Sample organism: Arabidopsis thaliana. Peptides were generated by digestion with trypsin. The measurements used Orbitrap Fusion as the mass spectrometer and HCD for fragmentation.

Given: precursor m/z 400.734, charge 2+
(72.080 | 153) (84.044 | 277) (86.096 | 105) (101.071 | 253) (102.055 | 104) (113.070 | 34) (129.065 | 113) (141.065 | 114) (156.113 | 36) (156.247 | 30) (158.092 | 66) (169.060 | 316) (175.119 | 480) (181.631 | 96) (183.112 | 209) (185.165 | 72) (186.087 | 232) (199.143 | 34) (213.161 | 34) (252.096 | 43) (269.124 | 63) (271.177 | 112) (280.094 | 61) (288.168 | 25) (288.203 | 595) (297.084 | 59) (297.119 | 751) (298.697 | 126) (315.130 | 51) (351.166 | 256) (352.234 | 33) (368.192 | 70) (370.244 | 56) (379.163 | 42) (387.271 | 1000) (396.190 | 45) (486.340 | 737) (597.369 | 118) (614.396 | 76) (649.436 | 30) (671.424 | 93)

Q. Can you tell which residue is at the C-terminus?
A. Residue: arginine (R).

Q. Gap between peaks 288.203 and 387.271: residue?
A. gap=99.068; residue=valine (V); residue mass=99.068

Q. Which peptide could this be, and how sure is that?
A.
1. EGQVVIR (0.99)

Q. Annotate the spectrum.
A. 72.08: imm(V) | 84.04: imm(E-H2O) | 86.10: imm(L/I) | 101.07: imm(Q) | 102.06: a1 | 158.09: y1-NH3 | 169.06: b2-H2O | 175.12: y1 | 185.17: internal-VI-CO | 186.09: internal-GQ | 199.14: internal-VV | 213.16: internal-VI | 271.18: y2-NH3 | 288.20: y2 | 297.12: b3-H2O | 315.13: b3 | 370.24: y3-NH3 | 387.27: y3 | 396.19: b4-H2O | 486.34: y4 | 597.37: y5-NH3 | 614.40: y5 | 671.42: y6

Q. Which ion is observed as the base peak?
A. The peak at m/z 387.271 is assigned to y3, which represents the last 3 residues (VIR), charge 1+.

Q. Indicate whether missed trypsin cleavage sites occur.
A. Missed cleavages: none.

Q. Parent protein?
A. ER membrane protein complex subunit 3 (At4g12590, Q9SU27), residues 50 to 56.

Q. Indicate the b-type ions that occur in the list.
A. b3.